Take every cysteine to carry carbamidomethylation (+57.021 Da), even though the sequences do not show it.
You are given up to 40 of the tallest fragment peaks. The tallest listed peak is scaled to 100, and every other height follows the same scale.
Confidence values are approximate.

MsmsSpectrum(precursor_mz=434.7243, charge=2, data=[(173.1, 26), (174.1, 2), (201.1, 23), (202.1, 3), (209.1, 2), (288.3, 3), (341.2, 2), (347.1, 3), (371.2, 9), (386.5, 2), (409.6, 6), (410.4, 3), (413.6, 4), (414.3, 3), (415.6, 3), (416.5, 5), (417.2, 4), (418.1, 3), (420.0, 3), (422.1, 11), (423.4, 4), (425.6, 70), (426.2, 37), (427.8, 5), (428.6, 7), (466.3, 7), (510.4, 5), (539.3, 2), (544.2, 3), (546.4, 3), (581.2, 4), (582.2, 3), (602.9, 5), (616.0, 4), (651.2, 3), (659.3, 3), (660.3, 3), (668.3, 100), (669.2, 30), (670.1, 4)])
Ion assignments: 173.1 a2, 201.1 b2, 288.3 b3, 341.2 b4-H2O, 347.1 y3, 425.6 prec-H2O++, 581.2 y5, 668.3 y6, 669.2 y6 13C
Top candidate: SLSAYEAK [98%]
Formula: C38H61N9O14; Monoisotopic mass: 867.4338 Da; Mass error: +0.3 ppm; Intensity explained: 62%; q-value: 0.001; Neutral mass: 867.434 Da; Residues the ladder does not order: S1-L2, A4-Y5, E6-K8

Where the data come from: Sample species: Ceratopteris richardii. Enzyme used for proteolysis: trypsin. Run on Orbitrap Fusion. Fragment m/z values are accurate only to about 0.5.